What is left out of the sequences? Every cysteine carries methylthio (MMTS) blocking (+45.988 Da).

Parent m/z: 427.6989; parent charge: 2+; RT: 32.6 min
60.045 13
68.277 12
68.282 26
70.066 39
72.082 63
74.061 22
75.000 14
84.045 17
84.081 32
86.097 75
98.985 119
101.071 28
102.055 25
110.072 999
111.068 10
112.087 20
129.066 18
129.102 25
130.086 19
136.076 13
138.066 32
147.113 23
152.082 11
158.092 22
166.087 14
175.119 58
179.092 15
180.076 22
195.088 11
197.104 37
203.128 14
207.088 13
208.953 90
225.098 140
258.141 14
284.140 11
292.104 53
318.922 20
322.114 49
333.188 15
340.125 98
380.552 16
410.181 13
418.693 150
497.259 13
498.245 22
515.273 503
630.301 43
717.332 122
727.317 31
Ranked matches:
1. HSDPWGR (probable)
Mods: none
Error: +0.2 ppm
Backbone bonds with an ion: 4 of 6
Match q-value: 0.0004
Fragment assignments: 110.072 (imm H), 515.273 (y4), 418.693 (precursor-H2O++), 225.098 (b2), 717.332 (y6), 340.125 (b3), 175.119 (y1), 322.114 (b3-H2O), 630.301 (y5), 70.066 (imm P), 197.104 (a2), 498.245 (y4-NH3), 158.092 (y1-NH3), 112.087 (imm R-NH3), 258.141 (y4++), 497.259 (y4-H2O), 207.088 (b2-H2O), 60.045 (imm S), 284.140 (PW internal)

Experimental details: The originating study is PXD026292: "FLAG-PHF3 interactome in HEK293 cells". Source organism: Homo sapiens. Digestion: trypsin. Fragmentation by HCD; spectra measured on Q Exactive.